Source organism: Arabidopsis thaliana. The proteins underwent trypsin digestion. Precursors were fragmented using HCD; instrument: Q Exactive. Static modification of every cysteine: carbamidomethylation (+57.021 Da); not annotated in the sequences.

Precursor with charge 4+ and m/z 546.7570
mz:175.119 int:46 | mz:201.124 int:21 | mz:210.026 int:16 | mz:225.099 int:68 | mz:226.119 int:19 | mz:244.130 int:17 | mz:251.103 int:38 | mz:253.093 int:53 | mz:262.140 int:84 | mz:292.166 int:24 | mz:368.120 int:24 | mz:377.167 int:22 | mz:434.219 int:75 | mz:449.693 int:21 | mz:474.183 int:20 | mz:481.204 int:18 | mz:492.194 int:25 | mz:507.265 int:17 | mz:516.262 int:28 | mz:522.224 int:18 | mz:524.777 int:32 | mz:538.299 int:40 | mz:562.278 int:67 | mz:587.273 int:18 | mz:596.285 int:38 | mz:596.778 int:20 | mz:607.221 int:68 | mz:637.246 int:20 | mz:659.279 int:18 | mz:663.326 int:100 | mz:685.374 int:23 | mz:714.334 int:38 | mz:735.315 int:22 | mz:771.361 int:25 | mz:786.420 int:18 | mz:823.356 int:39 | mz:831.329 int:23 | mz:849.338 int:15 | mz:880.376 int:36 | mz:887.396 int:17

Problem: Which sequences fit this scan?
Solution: {"SHSVKIYDTCIGCTQCVR": 0.99}

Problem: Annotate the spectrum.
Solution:
| m/z | ion |
|---|---|
| 175.119 | y1 +R |
| 434.219 | y3 +CV |
| 562.278 | y4 +Q |
| 663.326 | y5 +T |
| 823.356 | y6 +C |
| 880.376 | y7 +G |
| 225.099 | b2 +SH |
| 516.262 | b9^2 |
| 587.273 | b10-H2O^2 |

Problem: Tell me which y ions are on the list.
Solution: y1, y3, y4, y5, y6 and y7.

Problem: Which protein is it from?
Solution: Photosystem I iron-sulfur center (psaC, P62090), residues 2 to 19.

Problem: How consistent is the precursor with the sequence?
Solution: The computed m/z is 546.7553; the error is therefore +3.1 ppm.